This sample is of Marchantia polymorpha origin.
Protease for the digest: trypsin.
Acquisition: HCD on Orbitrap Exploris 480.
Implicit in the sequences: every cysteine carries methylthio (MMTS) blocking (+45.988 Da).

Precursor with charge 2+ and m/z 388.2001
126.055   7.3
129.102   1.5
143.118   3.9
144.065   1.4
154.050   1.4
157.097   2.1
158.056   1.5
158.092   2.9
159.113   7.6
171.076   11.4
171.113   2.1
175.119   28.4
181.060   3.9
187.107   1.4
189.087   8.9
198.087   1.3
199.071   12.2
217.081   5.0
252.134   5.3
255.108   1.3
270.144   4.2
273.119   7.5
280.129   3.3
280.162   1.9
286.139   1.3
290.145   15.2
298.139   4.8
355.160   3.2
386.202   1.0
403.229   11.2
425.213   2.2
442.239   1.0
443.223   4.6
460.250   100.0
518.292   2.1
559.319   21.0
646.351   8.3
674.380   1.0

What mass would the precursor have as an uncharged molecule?
Taking the proton mass 1.00728 off the m/z and then multiplying by 2 gives 774.386 Da.

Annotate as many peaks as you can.
460.250 = y4, 175.119 = y1, 559.319 = y5, 290.145 = y2, 199.071 = b2-18, 403.229 = y3, 189.087 = a2, 646.351 = y6, 159.113 = int(SV-28), 273.119 = y2-17, 217.081 = b2, 298.139 = b3-18, 443.223 = y4-17, 143.118 = int(GL-28), 355.160 = b4-18, 158.092 = y1-17, 171.113 = int(GL), 157.097 = int(VG), 280.162 = y5^2, 129.102 = int(VG-28), 187.107 = int(SV), 286.139 = int(GLD), 442.239 = y4-18, 386.202 = y3-17

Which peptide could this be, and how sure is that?
ESVGLDR
Reliability: confident
Competing matches: none close

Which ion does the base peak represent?
Ion y4 is the peak at m/z 460.250: the last 4 residues (GLDR), charge 1+.